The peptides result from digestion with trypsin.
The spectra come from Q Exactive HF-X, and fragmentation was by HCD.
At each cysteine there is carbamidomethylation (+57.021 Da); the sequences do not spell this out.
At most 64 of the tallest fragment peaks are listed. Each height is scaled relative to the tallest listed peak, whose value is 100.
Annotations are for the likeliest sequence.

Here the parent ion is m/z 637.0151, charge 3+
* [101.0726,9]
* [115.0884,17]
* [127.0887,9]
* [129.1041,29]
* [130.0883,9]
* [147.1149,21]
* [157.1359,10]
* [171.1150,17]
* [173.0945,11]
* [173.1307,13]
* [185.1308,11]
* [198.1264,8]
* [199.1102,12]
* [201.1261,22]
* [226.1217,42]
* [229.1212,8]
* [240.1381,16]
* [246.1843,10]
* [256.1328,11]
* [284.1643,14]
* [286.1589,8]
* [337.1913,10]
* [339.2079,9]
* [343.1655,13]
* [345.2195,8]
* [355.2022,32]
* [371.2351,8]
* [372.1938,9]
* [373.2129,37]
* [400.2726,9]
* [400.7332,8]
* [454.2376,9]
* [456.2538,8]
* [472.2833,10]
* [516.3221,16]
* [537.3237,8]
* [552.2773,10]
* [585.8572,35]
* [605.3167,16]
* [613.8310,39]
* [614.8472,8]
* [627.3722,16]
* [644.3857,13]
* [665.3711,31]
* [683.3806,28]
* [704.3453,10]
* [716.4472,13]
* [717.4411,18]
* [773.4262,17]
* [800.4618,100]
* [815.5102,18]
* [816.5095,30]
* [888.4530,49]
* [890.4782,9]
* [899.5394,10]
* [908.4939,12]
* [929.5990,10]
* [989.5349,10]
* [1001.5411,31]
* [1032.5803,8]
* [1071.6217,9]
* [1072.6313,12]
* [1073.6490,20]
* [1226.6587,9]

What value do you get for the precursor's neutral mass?
A neutral mass of 1908.023 Da follows from (m/z − 1.00728) × 3.

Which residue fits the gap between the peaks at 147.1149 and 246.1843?
They sit 99.0694 apart, and that matches valine (V) (residue mass 99.0684).

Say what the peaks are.
147.1149 -> y1 +K, 246.1843 -> y2 +V, 173.1307 -> y3^2 +V, 516.3221 -> y5 +GN, 644.3857 -> y6 +Q, 773.4262 -> y7 +E, 888.4530 -> y8 +D, 1001.5411 -> y9 +I, 1226.6587 -> y11 +PQ, 613.8310 -> y11^2, 372.1938 -> b3 +EKN, 683.3806 -> b6 +PTL, 908.4939 -> b8 +PQ, 129.1041 -> y1-18, 130.0883 -> y1-17, 605.3167 -> y11-17^2, 240.1381 -> b2-18, 226.1217 -> b4-18^2, 665.3711 -> b6-18, 890.4782 -> b8-18, 339.2079 -> LPQ internal, 454.2376 -> PQID internal, 101.0726 -> Q immonium

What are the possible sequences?
EKNPTLPQIDEQGNVVK
P(correct): 0.99
Close rivals: none close
Apparently also in the isolation window: VTTAVPLTDVQK (2+), giving 201.1261 -> b2, 373.2129 -> b4, 472.2833 -> b5, 800.4618 -> y7, 1071.6217 -> y10